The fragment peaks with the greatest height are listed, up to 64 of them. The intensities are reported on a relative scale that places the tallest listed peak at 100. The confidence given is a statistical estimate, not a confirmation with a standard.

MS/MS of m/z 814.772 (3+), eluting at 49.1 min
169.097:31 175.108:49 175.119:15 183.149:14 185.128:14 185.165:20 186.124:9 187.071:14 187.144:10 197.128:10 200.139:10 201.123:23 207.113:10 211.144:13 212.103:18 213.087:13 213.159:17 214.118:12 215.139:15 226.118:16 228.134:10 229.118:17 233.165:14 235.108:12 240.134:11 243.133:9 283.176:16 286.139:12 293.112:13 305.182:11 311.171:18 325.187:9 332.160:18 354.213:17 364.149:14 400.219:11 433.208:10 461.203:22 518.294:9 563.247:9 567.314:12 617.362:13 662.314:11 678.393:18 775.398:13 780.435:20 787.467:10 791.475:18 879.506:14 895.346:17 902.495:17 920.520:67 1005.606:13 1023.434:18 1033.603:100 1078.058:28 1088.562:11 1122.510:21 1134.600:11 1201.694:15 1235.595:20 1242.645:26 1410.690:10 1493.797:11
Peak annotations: y_3 305.182, y_5 518.294, y_6 617.362, y_8 787.467, b_7 780.435, b_8 879.506, b_11 1242.645, y_2-H2O 200.139, y_2-NH3 201.123, y_22-H2O++ 1134.600
Candidates, best first:
- RGVPQIEVTFDIDANGIVNVSAK: probable, 90%
Mods: none
Molecular formula: C107H176N30O35
Theoretical neutral mass: 2441.2914 Da
Explained intensity: 13%
Protein: Chaperone protein DnaK (dnaK, C7GAI2)
Position in protein: 440-462
Species: Roseburia intestinalis
Neutral mass: 2441.294 Da
Order not shown by the fragments: R1-E7, T9-D11, I12-N15, G16-I17, N19-V20, S21-K23

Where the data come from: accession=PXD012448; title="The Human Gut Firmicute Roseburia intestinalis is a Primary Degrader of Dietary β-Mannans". Taxon: Roseburia intestinalis L1-82. The sample was digested using trypsin. The measurements used Q Exactive as the mass spectrometer and HCD for fragmentation.